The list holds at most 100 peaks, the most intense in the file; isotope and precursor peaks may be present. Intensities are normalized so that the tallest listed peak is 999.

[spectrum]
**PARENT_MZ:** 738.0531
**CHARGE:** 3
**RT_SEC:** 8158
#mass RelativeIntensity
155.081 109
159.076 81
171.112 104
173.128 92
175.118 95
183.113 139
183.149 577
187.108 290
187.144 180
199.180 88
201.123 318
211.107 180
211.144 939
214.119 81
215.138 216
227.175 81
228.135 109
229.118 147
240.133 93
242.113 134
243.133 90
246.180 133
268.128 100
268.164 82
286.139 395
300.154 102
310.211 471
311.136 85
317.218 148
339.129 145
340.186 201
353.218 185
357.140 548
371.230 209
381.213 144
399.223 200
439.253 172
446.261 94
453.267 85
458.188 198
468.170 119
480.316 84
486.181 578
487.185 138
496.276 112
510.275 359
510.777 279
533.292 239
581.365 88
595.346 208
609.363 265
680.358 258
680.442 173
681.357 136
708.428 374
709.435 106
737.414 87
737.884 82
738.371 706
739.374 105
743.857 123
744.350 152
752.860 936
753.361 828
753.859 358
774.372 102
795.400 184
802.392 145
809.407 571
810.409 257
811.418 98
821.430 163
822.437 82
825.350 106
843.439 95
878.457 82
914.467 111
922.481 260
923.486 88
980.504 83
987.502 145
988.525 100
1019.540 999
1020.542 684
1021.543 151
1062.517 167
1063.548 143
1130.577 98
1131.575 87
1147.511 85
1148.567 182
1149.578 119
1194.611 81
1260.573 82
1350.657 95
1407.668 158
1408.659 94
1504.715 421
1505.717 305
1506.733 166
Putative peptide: EVGLPLVPGSDEPLEFSEAVK (confident)
Modifications: none
Theoretical neutral mass: 2211.1311 Da
Matched intensity: 71%
Backbone bonds with an ion: 15 of 20
Source protein: Biotin carboxylase (accC1, O67580)
Ions assigned:
m/z 155.081: int. PG
m/z 171.112: int. GL
m/z 183.149: int. LP-28
m/z 201.123: a2
m/z 211.107: b2-18
m/z 211.144: int. LP
m/z 215.138: int. LE-28
m/z 229.118: b2
m/z 242.113: int. PGS
m/z 243.133: int. LE
m/z 246.180: y2
m/z 268.128: b3-18
m/z 268.164: int. GLP
m/z 286.139: b3
m/z 300.154: int. EAV
m/z 310.211: int. PLV
m/z 317.218: y3
m/z 340.186: int. EPL
m/z 357.140: int. PGSD
m/z 371.230: a4
m/z 381.213: b4-18
m/z 399.223: b4
m/z 446.261: y4
m/z 486.181: int. PGSDE
m/z 487.185: int. PGSDE M+1
m/z 496.276: b5
m/z 510.275: y9^2
m/z 510.777: y9^2 M+1
m/z 533.292: y5
m/z 581.365: a6
m/z 609.363: b6
m/z 680.358: y6
m/z 681.357: y6 M+1
m/z 708.428: b7
m/z 709.435: b7 M+1
m/z 743.857: y14-18^2
m/z 744.350: y14-17^2
m/z 752.860: y14^2
m/z 753.361: y14^2 M+1
m/z 753.859: y14^2 M+2
m/z 802.392: y15^2
m/z 809.407: y7
m/z 810.409: y7 M+1
m/z 811.418: y7 M+2
m/z 922.481: y8
m/z 923.486: y8 M+1
m/z 1019.540: y9
m/z 1020.542: y9 M+1
m/z 1021.543: y9 M+2
m/z 1130.577: y10-18
m/z 1131.575: y10-18 M+1
m/z 1407.668: y13
m/z 1504.715: y14
m/z 1505.717: y14 M+1

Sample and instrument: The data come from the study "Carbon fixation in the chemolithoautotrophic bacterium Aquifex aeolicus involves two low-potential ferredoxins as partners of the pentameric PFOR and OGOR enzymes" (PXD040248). The sample derives from Aquifex aeolicus. The protease used was trypsin. Instrument used: Q Exactive. Fragmentation used: HCD.